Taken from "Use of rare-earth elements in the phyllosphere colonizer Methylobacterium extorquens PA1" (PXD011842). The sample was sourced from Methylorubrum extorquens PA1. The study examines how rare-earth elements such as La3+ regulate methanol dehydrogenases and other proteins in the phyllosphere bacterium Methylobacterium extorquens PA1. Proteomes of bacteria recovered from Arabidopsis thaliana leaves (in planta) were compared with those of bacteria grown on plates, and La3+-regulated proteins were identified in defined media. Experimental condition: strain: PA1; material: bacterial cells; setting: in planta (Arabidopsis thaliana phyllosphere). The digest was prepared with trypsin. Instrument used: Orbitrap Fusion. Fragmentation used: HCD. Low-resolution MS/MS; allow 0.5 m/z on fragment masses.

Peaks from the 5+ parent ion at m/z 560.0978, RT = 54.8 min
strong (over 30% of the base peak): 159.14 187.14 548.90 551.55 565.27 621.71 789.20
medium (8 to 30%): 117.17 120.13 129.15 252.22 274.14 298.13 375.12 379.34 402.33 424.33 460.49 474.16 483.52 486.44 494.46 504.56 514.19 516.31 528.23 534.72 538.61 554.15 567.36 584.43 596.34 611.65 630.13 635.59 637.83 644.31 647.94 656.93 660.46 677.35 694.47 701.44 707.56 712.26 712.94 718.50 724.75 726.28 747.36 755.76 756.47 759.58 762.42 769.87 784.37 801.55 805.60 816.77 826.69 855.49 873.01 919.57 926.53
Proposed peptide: SVVQTGDMKLNLPTALDSAHQSKLDK (99%)
Mass error: +1.4 ppm
Backbone bonds with an ion: 8 of 25
Source protein: DUF305 domain-containing protein (BK022_13360, A0A1S1P4R1)
Position in protein: 91-116
Protein's organism: Methylorubrum extorquens
Stretches of unproven order: S1-V2, V3-P13, T14-A15, D17-S18, Q21-K23, L24-K26
Matched peaks: 375.12 y3, 718.50 y6, 855.49 y7, 926.53 y8, 565.27 y10++, 621.71 y11++, 707.56 y13++, 187.14 b2, 129.15 y1-H2O, 701.44 y6-NH3, 159.14 a2